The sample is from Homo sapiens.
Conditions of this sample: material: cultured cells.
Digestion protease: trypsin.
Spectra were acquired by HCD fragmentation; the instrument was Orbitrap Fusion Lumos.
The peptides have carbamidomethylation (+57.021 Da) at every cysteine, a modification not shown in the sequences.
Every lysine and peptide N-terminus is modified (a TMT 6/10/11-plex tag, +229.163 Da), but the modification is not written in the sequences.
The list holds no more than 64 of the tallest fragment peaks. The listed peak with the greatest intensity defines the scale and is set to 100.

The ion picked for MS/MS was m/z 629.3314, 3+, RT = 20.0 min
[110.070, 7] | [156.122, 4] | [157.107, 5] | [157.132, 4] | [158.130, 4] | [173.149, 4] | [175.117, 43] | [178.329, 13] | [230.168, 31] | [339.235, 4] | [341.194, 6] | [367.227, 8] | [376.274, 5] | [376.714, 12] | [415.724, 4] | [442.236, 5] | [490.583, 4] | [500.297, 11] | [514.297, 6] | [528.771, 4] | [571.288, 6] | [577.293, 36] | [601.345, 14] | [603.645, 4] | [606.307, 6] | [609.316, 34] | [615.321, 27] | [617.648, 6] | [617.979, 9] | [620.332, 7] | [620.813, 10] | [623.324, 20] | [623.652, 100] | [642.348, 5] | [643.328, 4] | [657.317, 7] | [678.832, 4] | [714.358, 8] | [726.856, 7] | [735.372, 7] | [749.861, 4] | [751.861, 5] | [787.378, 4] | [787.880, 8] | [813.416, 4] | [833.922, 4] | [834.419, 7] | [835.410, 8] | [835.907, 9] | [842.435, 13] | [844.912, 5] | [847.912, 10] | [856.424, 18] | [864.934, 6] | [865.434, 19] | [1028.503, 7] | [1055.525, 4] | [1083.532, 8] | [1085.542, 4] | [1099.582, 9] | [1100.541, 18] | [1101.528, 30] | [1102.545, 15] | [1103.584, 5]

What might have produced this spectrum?
HFQREEQERLER
Est. probability: 99%

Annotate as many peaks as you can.
y1 at 175.117, y6^2 at 415.724, b1 at 367.227, b2 at 514.297, b3 at 642.348, b6^2 at 528.771, b8^2 at 657.317, b9^2 at 735.372, b11^2 at 856.424, y1-18 at 157.107, y6-17 at 813.416, y11-17^2 at 751.861, b9-17^2 at 726.856, b11-17^2 at 847.912, a1 at 339.235, p-18^3 at 623.324, p-17^3 at 623.652, Imm-H at 110.070, cleaved tag at 230.168

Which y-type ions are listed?
y1 and y6.

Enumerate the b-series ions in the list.
b1, b2, b3, b6, b8, b9 and b11.

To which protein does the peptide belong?
Ensconsin (MAP7, Q14244), residues 588 to 599.

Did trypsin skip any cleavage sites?
The sequence shows 2: after R4 and R9.